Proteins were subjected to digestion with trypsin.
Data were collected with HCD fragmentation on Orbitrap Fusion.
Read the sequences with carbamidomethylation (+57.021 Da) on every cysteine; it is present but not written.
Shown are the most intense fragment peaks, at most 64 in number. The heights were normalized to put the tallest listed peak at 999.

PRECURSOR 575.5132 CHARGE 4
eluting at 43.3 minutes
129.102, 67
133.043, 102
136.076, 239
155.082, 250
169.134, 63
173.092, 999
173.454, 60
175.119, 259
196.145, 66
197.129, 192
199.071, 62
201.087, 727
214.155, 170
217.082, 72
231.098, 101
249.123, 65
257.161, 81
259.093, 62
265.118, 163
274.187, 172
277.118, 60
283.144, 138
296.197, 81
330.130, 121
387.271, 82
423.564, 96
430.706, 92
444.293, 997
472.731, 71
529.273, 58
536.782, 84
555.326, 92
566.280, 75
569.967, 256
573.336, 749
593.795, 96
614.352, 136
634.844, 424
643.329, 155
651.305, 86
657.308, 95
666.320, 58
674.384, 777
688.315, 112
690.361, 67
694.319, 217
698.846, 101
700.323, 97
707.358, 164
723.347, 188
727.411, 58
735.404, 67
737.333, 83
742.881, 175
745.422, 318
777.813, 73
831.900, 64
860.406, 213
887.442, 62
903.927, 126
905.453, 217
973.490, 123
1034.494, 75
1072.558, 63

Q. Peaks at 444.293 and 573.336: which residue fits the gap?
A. Between the peaks lies a gap of 129.043, matching glutamate (E), for which the residue mass is 129.043.

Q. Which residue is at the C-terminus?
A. It is arginine (R).

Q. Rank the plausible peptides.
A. AEEYGSHDKTFECATEGIVR 99%

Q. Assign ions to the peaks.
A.
C(cam) immonium	133.043
Y immonium	136.076
a2	173.092
y1	175.119
b2	201.087
TE internal	231.098
TF internal	249.123
y2-NH3	257.161
EE internal	259.093
y2	274.187
FE internal	277.118
b3	330.130
y3	387.271
y4	444.293
y5-H2O	555.326
y5	573.336
y17^3	657.308
y6	674.384
y18^3	700.323
y7-H2O	727.411
y7	745.422
b13^2	777.813
y14^2	831.900
y8-H2O	887.442
y16^2	903.927
y8	905.453
y9	1034.494
Likely co-fragmented peptide: QISEPVVIHSICSTR, 3+, precursor 575.97. Ions: y6 723.347, y7 860.406, y8 973.490, y9 1072.558